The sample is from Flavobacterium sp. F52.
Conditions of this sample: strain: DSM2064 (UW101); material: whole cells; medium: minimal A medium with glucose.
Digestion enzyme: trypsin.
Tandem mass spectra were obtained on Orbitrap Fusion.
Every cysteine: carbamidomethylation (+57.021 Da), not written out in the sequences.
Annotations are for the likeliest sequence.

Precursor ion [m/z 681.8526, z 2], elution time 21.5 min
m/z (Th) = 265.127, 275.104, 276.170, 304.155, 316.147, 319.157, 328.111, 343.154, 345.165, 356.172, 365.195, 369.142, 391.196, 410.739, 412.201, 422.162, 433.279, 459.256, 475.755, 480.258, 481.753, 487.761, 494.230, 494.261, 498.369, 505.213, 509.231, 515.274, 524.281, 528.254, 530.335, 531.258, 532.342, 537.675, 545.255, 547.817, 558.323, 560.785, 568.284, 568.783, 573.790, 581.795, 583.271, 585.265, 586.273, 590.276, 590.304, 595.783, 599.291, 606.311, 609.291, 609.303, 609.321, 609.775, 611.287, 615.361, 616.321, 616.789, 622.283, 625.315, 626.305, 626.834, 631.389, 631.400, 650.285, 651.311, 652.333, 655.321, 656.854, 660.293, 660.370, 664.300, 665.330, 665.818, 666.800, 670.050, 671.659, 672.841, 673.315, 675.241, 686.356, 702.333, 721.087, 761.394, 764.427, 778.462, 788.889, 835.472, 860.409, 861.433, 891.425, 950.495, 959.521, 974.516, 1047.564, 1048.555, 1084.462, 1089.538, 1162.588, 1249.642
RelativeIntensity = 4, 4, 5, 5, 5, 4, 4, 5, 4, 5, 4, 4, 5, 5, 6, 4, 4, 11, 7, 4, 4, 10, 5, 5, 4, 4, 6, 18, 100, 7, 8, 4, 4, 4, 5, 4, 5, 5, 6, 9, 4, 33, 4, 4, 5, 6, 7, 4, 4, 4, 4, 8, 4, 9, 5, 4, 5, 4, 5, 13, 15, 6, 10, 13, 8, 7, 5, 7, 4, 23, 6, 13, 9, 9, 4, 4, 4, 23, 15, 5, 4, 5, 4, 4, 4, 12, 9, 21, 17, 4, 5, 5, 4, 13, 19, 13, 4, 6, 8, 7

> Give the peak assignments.
- y4, 530.335
- y5 +T, 631.389
- y6 +F, 778.462
- y7 +G, 835.472
- y8 +D, 950.495
- y8++, 475.755
- y9 +P, 1047.564
- y9++, 524.281
- y10 +D, 1162.588
- y10++, 581.795
- y11 +S, 1249.642
- y11++, 625.315
- b3 +ISD, 316.147
- y9-H2O++, 515.274
- y11-NH3++, 616.789
- prec-H2O++, 672.841
- internal DPD, 328.111

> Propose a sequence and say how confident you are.
ISDPDGFTNLRK
Confidence in the match: high, 99%
Other possibilities: none

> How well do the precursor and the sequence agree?
Using the theoretical m/z of 681.8542, one obtains an error of -2.4 ppm.

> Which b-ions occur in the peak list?
b3.